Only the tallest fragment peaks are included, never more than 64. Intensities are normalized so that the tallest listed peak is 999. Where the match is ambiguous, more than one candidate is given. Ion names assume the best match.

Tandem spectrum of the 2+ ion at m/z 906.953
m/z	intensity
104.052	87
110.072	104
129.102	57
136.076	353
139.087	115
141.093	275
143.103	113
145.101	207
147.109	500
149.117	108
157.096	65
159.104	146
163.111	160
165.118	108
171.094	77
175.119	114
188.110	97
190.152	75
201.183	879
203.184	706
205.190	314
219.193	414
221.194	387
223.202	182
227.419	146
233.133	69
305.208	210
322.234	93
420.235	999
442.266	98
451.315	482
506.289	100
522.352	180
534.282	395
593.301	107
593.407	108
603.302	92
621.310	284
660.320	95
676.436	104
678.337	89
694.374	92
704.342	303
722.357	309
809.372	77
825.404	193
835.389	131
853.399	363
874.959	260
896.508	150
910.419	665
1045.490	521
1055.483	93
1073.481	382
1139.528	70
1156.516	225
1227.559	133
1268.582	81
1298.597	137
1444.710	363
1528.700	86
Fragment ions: b1 at 420.235 | b6 at 910.419 | a7 at 1045.490 | y1 at 451.315 | b2 at 534.282 | b7 at 1073.481 | b5 at 853.399 | immonium Y at 136.076 | b4 at 722.357 | b4-18 at 704.342 | b3 at 621.310 | parent-64^2+ at 874.959 | b8-64 at 1156.516 | tag ion at 305.208 | a5 at 825.404 | y2 at 522.352 | y6-64 at 896.508 | b10-64 at 1298.597 | b9-64 at 1227.559 | b5-18 at 835.389 | a2 at 506.289 | b3-18 at 603.302 | immonium M at 104.052
Call: (+304.21)-DNSTMGYM(+15.99)AAK(+304.21)
Chance of being right: 99%
Could also be: none close
Modifications: an iTRAQ 8-plex tag on the N-terminus, oxidation on M8 and an iTRAQ 8-plex tag on K11
Molecular formula: C62[13C]14H125N19[15N]2O25S2
Calculated mass: 1811.9007 Da
Cleavages seen: 9 of 10
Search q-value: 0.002
Order not fixed by the main ion series: M8-A9

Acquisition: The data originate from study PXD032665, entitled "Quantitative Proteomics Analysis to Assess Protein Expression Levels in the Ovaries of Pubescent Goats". Sample origin: Capra hircus. Sample details: strain: Anhui white goat; material: ovary; itraq mix: prepubertal and pubertal ovaries. Proteolysis was carried out with trypsin. Spectra from Q Exactive HF.